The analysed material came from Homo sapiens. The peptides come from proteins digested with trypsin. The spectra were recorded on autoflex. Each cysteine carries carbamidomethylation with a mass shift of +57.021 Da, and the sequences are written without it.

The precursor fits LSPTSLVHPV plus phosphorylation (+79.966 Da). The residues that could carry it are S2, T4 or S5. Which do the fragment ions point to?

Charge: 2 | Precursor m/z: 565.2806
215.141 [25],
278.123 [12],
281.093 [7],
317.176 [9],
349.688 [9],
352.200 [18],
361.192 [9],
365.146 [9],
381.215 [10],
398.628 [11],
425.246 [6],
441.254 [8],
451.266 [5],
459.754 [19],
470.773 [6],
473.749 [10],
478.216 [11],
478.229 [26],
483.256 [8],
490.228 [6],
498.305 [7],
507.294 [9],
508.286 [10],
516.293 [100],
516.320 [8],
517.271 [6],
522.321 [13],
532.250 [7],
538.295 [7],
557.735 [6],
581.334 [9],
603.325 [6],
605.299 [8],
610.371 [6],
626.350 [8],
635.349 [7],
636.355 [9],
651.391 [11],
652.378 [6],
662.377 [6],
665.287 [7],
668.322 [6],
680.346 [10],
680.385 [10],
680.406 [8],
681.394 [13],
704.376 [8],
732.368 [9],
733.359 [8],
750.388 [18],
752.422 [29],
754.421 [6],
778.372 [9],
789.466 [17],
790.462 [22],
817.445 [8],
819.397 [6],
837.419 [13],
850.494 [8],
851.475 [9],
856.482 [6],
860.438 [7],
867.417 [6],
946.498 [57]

Placement on S2 fits b(2) at 281.093, y(8)²⁺ at 425.246 and y(7) at 752.422; placement on T4 does not. b(2) at 281.093, y(6) at 651.391 and y(7) at 752.422 will fit S2 but will not fit S5. Site assignment: S2 (LS[Phospho]PTSLVHPV).

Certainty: almost certain
Peak assignments: 215.141 -> y(2), 281.093 -> b(2), 352.200 -> y(3), 381.215 -> b(4)-H3PO4, 425.246 -> y(8)²⁺, 451.266 -> y(4), 459.754 -> y(9)-H3PO4²⁺, 516.293 -> p-H3PO4²⁺, 581.334 -> b(6)-H3PO4, 651.391 -> y(6), 680.406 -> b(7)-H3PO4, 750.388 -> a(7), 752.422 -> y(7), 778.372 -> b(7), 817.445 -> b(8)-H3PO4